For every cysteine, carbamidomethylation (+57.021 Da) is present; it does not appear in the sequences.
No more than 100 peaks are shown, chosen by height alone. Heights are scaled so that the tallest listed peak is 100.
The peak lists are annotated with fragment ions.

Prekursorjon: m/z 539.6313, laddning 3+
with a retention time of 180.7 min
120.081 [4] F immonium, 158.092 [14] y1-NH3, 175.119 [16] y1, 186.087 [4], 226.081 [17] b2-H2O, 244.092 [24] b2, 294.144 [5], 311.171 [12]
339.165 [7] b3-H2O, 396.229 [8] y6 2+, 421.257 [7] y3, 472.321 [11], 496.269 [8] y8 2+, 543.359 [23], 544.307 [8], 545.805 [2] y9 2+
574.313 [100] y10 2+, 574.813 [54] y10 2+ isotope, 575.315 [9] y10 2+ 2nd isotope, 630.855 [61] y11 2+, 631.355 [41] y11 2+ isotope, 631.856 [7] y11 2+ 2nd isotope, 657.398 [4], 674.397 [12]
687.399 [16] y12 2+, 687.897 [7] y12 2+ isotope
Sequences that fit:
1. ENILGVAEVRDVFR [99%]
Theoretical neutral mass: 1615.8682 Da; Matched intensity: 84%; Cleavages seen: 8 of 13; Organism: Pseudomonas putida; Neutral mass: 1615.872 Da

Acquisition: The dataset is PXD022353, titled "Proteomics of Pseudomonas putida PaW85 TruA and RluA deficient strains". Sample origin: Pseudomonas putida KT2440. The proteins had been digested by trypsin. Mass spectrometer: LTQ Orbitrap XL.